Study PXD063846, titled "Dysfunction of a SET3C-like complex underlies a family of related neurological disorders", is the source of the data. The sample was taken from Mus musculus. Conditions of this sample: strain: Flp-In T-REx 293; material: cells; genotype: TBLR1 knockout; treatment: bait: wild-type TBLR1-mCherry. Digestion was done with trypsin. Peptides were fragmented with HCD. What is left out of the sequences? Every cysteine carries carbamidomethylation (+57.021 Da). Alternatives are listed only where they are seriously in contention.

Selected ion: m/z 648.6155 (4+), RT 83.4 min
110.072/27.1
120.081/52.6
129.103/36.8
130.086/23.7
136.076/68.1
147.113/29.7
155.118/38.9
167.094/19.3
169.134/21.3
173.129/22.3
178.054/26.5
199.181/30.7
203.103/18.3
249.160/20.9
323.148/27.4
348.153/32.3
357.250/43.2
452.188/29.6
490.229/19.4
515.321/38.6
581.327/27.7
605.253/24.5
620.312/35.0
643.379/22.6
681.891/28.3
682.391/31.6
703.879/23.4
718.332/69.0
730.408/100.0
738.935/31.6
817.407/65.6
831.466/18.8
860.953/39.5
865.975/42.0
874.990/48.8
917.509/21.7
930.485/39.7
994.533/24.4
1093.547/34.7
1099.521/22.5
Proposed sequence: [+26.0157]-KTPEVVQSTRPIIEGSISQGTPIK
Estimated probability: 0.35
Also possible: something else (0.65)
Peak assignments: 129.103 [y1-H2O]; 130.086 [y1-NH3]; 147.113 [y1]; 155.118 [b1]; 249.160 [y5-H2O²⁺]; 357.250 [y3]; 515.321 [y5]; 581.327 [b5]; 643.379 [y6]; 681.891 [b12²⁺]; 682.391 [b12²⁺+i]; 730.408 [y7]; 831.466 [b15²⁺]; 865.975 [b16-H2O²⁺]; 874.990 [b16²⁺]